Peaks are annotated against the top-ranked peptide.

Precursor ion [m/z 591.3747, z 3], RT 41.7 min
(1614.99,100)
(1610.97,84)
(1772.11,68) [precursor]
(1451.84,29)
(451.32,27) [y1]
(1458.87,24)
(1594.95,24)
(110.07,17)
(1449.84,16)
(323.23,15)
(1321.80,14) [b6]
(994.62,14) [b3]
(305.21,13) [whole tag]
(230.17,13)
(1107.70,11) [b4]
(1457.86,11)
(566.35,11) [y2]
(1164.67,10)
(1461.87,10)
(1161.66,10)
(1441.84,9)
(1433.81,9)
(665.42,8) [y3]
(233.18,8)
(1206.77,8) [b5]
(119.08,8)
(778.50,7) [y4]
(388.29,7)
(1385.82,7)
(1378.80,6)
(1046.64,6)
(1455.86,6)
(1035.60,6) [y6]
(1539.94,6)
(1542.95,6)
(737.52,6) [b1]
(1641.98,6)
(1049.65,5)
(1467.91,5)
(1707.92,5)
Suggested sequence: (+304.21)-K(+304.21)QELVDK(+304.21) (near certain)
Modified residues: a TMTpro tag on the N-terminus, a TMTpro tag on K1 and a TMTpro tag on K7 | Chemical formula: C61[13C]21H141N13[15N]6O22 | Calculated mass: 1771.1025 Da | Mass error: -0.1 ppm | Share of listed intensity explained: 29% | Bonds covered: 5 of 6 | Measured neutral mass: 1771.102 Da | Residues the ladder does not order: Q2-E3

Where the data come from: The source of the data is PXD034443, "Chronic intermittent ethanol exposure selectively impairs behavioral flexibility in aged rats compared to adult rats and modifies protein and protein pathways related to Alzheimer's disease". Species of origin: Rattus norvegicus. Experimental condition: material: hippocampus; time: aged (70 weeks old at start); tmt mix: ethanol gavage and water gavage rats; fraction: 7. Protease: trypsin. For these measurements the instrument was Q Exactive HF.